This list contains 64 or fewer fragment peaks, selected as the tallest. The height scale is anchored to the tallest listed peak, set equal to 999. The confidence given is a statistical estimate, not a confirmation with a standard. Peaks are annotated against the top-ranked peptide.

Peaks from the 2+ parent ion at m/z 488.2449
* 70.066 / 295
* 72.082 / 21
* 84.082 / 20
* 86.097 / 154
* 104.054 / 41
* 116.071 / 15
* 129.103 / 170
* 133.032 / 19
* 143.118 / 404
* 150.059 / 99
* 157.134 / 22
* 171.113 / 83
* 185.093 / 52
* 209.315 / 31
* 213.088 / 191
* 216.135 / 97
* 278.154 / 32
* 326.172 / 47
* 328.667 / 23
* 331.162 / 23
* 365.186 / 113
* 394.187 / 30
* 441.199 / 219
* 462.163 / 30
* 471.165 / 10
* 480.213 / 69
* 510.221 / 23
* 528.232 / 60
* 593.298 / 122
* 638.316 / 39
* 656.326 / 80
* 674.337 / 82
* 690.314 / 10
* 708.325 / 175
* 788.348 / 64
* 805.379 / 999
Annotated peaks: 70.066 P immonium, 84.082 K-NH3 immonium, 86.097 L/I immonium, 104.054 M immonium, 143.118 a2, 150.059 y1, 171.113 b2, 185.093 internal PD-CO, 213.088 internal PD, 216.135 internal SK, 278.154 y2, 326.172 internal LPD, 331.162 internal DSK, 365.186 y3, 394.187 y7-H2O^2+, 441.199 internal PDID, 480.213 y4, 528.232 internal PDIDS, 593.298 y5, 656.326 internal PDIDSK, 690.314 y6-H2O, 708.325 y6, 788.348 y7-NH3, 805.379 y7
Possible sequences:
1. GLPDIDSKM: 0.99
Calculated mass: 974.4743 Da
Mass error: +1.0 ppm
Bond coverage: 7 of 8
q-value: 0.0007
From protein: Protein unc-93 homolog B1 (UNC93B1, Q9H1C4)
Protein positions: 103-111
Protein's organism: Homo sapiens

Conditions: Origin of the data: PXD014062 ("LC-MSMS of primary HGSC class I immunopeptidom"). Organism(s): Homo sapiens. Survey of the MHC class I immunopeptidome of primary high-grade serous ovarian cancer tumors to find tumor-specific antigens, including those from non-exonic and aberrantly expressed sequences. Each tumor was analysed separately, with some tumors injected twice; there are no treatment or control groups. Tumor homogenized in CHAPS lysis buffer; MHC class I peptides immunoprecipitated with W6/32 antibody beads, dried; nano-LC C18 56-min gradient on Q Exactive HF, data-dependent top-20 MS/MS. Sample details: material: ovarian tumor tissue; clinical group: high-grade serous ovarian carcinoma; extract: MHC class I immunoprecipitated peptides (W6/32). The peptides were not produced by a protease digestion step. Data were collected on Q Exactive HF.